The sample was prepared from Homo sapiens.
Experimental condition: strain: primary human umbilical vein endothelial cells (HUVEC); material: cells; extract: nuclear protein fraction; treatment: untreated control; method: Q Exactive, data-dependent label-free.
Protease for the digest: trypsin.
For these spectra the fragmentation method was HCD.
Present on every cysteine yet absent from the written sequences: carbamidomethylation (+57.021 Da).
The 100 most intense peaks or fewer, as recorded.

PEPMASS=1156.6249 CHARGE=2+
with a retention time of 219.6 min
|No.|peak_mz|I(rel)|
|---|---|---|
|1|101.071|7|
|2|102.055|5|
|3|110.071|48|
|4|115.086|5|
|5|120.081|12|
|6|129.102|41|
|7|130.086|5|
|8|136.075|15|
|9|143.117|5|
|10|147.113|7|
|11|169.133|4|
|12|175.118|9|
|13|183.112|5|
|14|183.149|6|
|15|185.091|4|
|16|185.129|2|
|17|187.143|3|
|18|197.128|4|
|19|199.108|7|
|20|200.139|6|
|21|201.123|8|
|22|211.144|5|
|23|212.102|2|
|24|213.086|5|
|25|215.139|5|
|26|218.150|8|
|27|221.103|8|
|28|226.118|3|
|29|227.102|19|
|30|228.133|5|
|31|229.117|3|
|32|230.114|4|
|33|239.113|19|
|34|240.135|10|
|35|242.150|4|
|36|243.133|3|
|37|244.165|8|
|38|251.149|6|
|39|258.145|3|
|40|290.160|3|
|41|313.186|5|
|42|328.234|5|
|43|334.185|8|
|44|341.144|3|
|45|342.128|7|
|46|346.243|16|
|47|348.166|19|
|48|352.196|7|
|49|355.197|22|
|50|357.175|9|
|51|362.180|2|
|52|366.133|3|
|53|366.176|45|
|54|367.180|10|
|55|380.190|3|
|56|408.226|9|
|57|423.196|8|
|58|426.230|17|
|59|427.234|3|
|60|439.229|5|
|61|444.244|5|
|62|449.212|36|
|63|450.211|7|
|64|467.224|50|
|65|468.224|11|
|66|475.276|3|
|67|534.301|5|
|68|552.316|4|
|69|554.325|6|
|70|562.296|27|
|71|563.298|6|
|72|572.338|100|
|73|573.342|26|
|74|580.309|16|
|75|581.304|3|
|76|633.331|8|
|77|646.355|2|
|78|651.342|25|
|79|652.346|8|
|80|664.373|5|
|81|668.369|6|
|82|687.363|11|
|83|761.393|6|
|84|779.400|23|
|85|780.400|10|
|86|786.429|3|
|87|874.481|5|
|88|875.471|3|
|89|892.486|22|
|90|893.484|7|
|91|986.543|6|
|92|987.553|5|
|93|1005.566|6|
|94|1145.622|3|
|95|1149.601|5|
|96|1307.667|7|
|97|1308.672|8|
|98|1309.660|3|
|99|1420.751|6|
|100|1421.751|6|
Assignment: DIHTLAQLISAYSLVDPEKAK (confident)
Modifications: none | Molecular formula: C104H170N26O33 | Bonds covered: 17 of 20 | Observed mass: 2311.235 Da | Stretches of unproven order: D1-I2, S10-A11, S13-L14
Peak annotations: y5 572.338, b4 467.224, immonium H 110.071, b3 366.176, y1-H2O 129.102, b4-H2O 449.212, b5-H2O 562.296, y5+i 573.342, b6 651.342, b7 779.400, b8 892.486, int PEK 355.197, b3-H2O 348.166, int HT 239.113, int PE 227.102, int PEKA 426.230, b5 580.309, y3 346.243, immonium Y 136.075, y6 687.363, b4+i 468.224, b3+i 367.180, b7+i 780.400, int EK-H2O 240.135, a2 201.123, y2 218.150, int IHT-H2O 334.185, int HT-H2O 221.103, b12-H2O 1308.672, b6-H2O 633.331, b6+i 652.346, int PE-CO 199.108, immonium Q 101.071, b8+i 893.484, int DPE 342.128, y1 147.113, y12 1307.667, int IHT 352.196, b4-H2O+i 450.211, b9 1005.566, y2-H2O 200.139, int IH 251.149, b5-H2O+i 563.298, b7-H2O 761.393, y9 986.543, y13 1420.751, y13+i 1421.751, y5-H2O 554.325, b8-H2O 874.481, y3-H2O 328.234, a4 439.229, int LAQ 313.186, immonium E 102.055, y9+i 987.553, int TL 215.139, y10 1149.601, y1-NH3 130.086, int DP 213.086, int QL 242.150, int TL-H2O 197.128, int DP-CO 185.091, b11-H2O 1145.622, y7 786.429, b2 229.117, int TL-CO 187.143, int EK 258.145, y4 475.276, int PEKA+i 427.234, b8-NH3 875.471, int LA 185.129